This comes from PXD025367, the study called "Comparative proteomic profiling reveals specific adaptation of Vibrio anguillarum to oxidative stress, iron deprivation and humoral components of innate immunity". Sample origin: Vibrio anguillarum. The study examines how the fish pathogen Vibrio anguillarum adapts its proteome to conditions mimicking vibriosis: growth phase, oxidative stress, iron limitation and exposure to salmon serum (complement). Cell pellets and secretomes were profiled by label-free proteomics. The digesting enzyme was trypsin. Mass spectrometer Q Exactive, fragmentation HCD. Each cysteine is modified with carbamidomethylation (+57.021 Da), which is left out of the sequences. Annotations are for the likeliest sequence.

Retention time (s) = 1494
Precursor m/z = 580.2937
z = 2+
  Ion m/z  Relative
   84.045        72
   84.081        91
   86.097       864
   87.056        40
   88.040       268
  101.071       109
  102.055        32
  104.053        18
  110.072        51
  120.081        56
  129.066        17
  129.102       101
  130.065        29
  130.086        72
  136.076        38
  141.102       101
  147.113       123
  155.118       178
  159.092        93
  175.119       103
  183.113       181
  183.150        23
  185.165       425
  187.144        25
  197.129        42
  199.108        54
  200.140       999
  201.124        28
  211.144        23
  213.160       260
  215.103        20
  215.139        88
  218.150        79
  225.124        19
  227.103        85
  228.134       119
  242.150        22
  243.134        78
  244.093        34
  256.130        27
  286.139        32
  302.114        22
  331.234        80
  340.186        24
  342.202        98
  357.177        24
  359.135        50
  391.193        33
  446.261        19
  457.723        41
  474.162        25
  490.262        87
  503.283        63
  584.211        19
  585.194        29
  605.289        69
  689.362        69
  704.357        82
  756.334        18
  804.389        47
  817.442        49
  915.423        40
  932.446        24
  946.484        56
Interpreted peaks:
147.11: y1
218.15: y2
331.23: y3
446.26: y4
503.28: y5
689.36: y6
804.39: y7
932.45: y8
228.13: b2
129.10: y1-18
130.09: y1-17
201.12: y2-17
915.42: y8-17
457.72: y8-18^2+
87.06: a1
200.14: a2
242.15: internal IQ
244.09: internal QD
286.14: internal GDL
302.11: internal DW
357.18: internal IQD
359.14: internal DWG
474.16: internal DWGD
84.05: Q-17 immonium
84.08: K-17 immonium
86.10: L/I immonium
88.04: D immonium
101.07: Q immonium
159.09: W immonium
Matches:
1) NIQDWGDLAK [0.99]
PTMs: none; Elemental formula: C51H78N14O17; Precursor error: +5.1 ppm; Explained intensity: 59%; Bonds covered: 8 of 9; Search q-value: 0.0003; Order not shown by the fragments: N1-I2